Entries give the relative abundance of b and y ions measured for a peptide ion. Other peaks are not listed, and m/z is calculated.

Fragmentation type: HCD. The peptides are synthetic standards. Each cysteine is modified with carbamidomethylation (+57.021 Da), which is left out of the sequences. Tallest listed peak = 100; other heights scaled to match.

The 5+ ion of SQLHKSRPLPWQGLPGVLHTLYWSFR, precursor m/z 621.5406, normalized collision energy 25
175.119=1 y(1)
216.098=1 b(2)
409.219=1 y(3)
441.240=1 y(10)(3+)
444.251=3 b(11)(3+)
486.937=13 b(12)(3+)
492.598=19 y(12)(3+)
505.944=20 b(13)(3+)
524.307=2 b(9)(2+)
543.639=2 b(14)(3+)
555.280=1 y(8)(2+)
572.833=2 b(10)(2+)
595.299=3 y(4)
611.822=2 y(9)(2+)
665.873=9 b(11)(2+)
686.363=1 y(17)(3+)
689.867=4 y(11)(2+)
729.902=8 b(12)(2+)
738.393=100 y(12)(2+)
758.413=69 b(13)(2+)
814.955=15 b(14)(2+)
823.446=9 y(14)(2+)
871.446=2 y(6)
887.475=2 y(15)(2+)
972.494=3 y(7)
1109.553=3 y(8)

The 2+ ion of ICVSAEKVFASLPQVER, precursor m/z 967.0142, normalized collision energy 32
175.119=23 y(1)
274.122=43 b(2)
373.190=17 b(3)
460.222=9 b(4)
628.341=55 y(5)
660.302=8 b(6)
741.425=13 y(6)
788.397=10 b(7)
828.457=33 y(7)
830.457=14 y(15)(2+)
887.466=19 b(8)
899.495=33 y(8)
910.472=7 y(16)(2+)
1034.534=9 b(9)
1046.563=100 y(9)
1105.571=10 b(10)
1145.631=64 y(10)
1273.726=41 y(11)
1402.740=20 b(13)
1402.769=20 y(12)
1473.806=19 y(13)
1560.838=22 y(14)
1659.906=10 y(15)

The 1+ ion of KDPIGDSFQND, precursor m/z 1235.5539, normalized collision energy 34
134.045=2 y(1)
244.129=80 b(2)
248.088=9 y(2)
341.182=15 b(3)
376.146=28 y(3)
454.266=62 b(4)
511.287=25 b(5)
523.215=8 y(4)
610.247=5 y(5)
626.314=87 b(6)
713.346=29 b(7)
725.274=2 y(6)
782.295=18 y(7)
860.415=48 b(8)
895.379=7 y(8)
988.473=33 b(9)
992.432=100 y(9)
1102.516=18 b(10)
1107.459=5 y(10)

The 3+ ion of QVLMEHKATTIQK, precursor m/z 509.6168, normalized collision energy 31
138.089=1 y(2)(2+)
147.113=47 y(1)
228.134=11 b(2)
275.171=15 y(2)
341.218=2 b(3)
388.255=7 y(3)
395.245=13 y(7)(2+)
463.775=57 y(8)(2+)
489.303=10 y(4)
528.296=27 y(9)(2+)
590.351=22 y(5)
593.816=90 y(10)(2+)
626.840=5 b(11)(2+)
650.358=100 y(11)(2+)
661.388=50 y(6)
690.869=4 b(12)(2+)
699.892=12 y(12)(2+)
789.483=24 y(7)
926.542=5 y(8)
1055.584=4 y(9)

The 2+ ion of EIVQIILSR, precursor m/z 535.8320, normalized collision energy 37
175.119=23 y(1)
243.134=46 b(2)
244.663=2 y(4)(2+)
262.151=20 y(2)
342.202=4 b(3)
365.235=1 y(6)(2+)
375.235=36 y(3)
414.769=1 y(7)(2+)
470.261=2 b(4)
488.319=83 y(4)
601.403=100 y(5)
729.462=94 y(6)
828.530=77 y(7)
941.614=1 y(8)

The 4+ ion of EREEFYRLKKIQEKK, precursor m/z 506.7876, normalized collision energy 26
147.113=28 y(1)
266.658=2 y(4)(2+)
275.208=23 y(2)
323.200=12 y(5)(2+)
387.248=3 y(6)(2+)
404.250=3 y(3)
415.194=2 b(3)
460.586=32 b(10)(3+)
494.305=18 y(11)(3+)
498.281=97 b(11)(3+)
532.309=12 y(4)
537.319=7 y(12)(3+)
540.967=7 b(12)(3+)
544.236=10 b(4)
562.280=2 b(8)(2+)
580.333=3 y(13)(3+)
583.981=53 b(13)(3+)
626.328=12 b(9)(2+)
626.679=100 b(14)(3+)
690.375=12 b(10)(2+)
810.946=3 b(12)(2+)
875.468=4 b(13)(2+)

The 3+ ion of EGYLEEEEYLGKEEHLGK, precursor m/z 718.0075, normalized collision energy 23
187.071=4 b(2)
204.134=2 y(2)
350.135=11 b(3)
449.243=5 y(8)(2+)
454.277=1 y(4)
463.219=3 b(4)
505.785=1 y(9)(2+)
587.317=3 y(10)(2+)
651.838=6 y(11)(2+)
716.359=17 y(12)(2+)
780.881=67 y(13)(2+)
845.402=100 y(14)(2+)
897.479=1 y(8)
901.944=40 y(15)(2+)
983.476=9 y(16)(2+)
1011.986=4 y(17)(2+)
1173.626=1 y(10)